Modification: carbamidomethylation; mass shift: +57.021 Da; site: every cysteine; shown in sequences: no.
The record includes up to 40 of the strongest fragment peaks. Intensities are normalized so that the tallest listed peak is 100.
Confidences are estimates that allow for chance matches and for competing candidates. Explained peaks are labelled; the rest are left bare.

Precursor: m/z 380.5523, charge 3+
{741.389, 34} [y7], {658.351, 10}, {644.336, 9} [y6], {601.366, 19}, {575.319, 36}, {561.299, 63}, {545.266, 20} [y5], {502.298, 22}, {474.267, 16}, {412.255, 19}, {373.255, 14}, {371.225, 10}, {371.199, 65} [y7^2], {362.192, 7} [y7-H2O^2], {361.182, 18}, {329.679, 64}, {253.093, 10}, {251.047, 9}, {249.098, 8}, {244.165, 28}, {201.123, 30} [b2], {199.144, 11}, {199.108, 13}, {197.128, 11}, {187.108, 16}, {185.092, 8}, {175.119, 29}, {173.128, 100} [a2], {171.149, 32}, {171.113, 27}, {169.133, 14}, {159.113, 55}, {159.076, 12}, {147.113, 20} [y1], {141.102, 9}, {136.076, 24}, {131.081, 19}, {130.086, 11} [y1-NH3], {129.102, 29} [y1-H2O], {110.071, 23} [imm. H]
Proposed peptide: TVVVPVSHSSK (confident)
Molecular formula: C50H86N14O16
Calculated monoisotopic mass: 1138.6346 Da
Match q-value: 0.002
From protein: Endoplasmic reticulum protein EP58, contains filamin rod domain and KDEL motif (A0A0F7SFS6)
Protein positions: 432-442
Species: Phaffia rhodozyma

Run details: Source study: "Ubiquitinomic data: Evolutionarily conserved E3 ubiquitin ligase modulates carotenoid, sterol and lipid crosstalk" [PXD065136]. Sample origin: Phaffia rhodozyma. Experimental condition: strain: CBS 6938; material: cells; time: 12 h culture; extract: K-ε-GG ubiquitin remnant peptide enrichment. Protease used: trypsin. Measured on Q Exactive HF-X (HCD).